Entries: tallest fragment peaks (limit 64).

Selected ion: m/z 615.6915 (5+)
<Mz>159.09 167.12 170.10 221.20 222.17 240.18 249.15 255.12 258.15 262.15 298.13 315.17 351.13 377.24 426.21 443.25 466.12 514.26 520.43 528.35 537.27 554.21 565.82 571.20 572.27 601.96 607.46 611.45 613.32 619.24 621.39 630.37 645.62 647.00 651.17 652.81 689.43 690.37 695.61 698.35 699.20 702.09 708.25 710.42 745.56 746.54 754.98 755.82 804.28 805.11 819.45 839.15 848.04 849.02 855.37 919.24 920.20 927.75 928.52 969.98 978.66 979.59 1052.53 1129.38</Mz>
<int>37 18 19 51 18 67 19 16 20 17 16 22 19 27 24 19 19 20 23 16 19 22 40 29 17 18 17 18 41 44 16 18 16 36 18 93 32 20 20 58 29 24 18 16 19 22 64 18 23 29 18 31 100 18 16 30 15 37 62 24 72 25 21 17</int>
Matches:
* EKWQQGNTFTC(cam)SVLHEGLHNH(cam)HTEK - 0.20
* EKWQQGNTFTC(cam)SVLHEGLHNHH(cam)TEK - 0.15
* EKWQQGNTFTC(cam)SVLHEGLH(cam)NHHTEK - 0.15
* EKWQQGNTFTC(cam)SVLHEGLHNHHTE(cam)K - 0.10
Precursor neutral mass: 3073.421 Da
Marked peaks under the best match:
ion	m/z
imm(W)	159.09
b2-H2O	240.18
b2 or y2-H2O	258.15
y3	377.24
b3-H2O	426.21
y4	514.26
b4-H2O	554.21
y15+++	619.24
y16+++	652.81
y11++	698.35
y5	708.25
y12++	754.98
y13++ or y6-H2O	804.28
y14++	848.04
y15++	927.75
y16++	978.66
y9	1129.38

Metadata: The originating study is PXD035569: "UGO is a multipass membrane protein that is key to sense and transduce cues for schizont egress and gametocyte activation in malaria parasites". The origin of the sample is Plasmodium berghei ANKA. Conditions of this sample: strain: ANKA; material: purified gametocytes; extract: co-immunoprecipitation, on-bead trypsin digest. The peptides result from digestion with trypsin. The experiment used Orbitrap Fusion Lumos as its mass spectrometer. Fragments were measured at unit resolution, so match them within 0.5 m/z.